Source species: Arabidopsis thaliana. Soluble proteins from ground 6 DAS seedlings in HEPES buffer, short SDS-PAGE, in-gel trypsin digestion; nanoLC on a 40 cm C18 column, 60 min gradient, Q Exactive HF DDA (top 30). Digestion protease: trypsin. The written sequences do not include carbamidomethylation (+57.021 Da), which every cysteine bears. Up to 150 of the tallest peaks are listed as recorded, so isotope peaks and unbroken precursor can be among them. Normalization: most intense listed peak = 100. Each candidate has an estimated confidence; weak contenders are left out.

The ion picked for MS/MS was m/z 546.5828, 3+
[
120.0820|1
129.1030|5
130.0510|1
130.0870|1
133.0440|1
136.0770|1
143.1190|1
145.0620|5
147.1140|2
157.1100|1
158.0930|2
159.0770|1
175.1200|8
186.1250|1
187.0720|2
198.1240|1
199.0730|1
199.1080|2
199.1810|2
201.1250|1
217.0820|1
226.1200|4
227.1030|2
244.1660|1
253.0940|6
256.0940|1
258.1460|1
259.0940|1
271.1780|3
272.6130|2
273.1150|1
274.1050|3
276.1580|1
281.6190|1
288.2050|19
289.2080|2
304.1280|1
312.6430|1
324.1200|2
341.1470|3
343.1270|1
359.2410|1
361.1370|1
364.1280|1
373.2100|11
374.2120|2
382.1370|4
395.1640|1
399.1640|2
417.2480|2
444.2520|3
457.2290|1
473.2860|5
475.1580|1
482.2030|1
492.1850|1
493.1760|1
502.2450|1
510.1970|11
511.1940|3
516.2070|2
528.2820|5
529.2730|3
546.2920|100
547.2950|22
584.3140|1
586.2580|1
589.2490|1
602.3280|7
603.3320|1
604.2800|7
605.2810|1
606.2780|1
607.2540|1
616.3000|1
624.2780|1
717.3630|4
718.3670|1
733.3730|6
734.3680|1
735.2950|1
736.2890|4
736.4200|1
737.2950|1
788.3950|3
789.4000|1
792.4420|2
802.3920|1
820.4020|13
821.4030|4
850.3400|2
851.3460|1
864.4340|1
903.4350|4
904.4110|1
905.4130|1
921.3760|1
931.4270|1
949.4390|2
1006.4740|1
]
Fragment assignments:
| m/z | ion |
|---|---|
| 129.1030 | y1-H2O |
| 130.0870 | y1-NH3 |
| 133.0440 | imm. C(cam) |
| 147.1140 | y1 |
| 253.0940 | b2 |
| 258.1460 | y2-H2O |
| 276.1580 | y2 |
| 304.1280 | b5²⁺ |
| 341.1470 | int PQD |
| 364.1280 | b3-H2O |
| 373.2100 | y3 |
| 374.2120 | y3+i |
| 382.1370 | b3 |
| 444.2520 | y4 |
| 482.2030 | a4 |
| 492.1850 | b4-H2O |
| 493.1760 | b4-NH3 |
| 510.1970 | b4 |
| 586.2580 | y5-H2O |
| 589.2490 | b5-H2O |
| 604.2800 | y5 |
| 605.2810 | y5+i |
| 607.2540 | b5 |
| 717.3630 | y6 |
| 718.3670 | y6+i |
| 788.3950 | y7 |
| 789.4000 | y7+i |
| 850.3400 | b7 |
| 851.3460 | b7+i |
| 903.4350 | y8 |
| 921.3760 | b8 |
Top candidate: DHEQPQDALCAPEK [99%]
Mods: only the fixed ones | Explained intensity: 23% | Cleavages seen: 12 of 13 | Order not shown by the fragments: D1-H2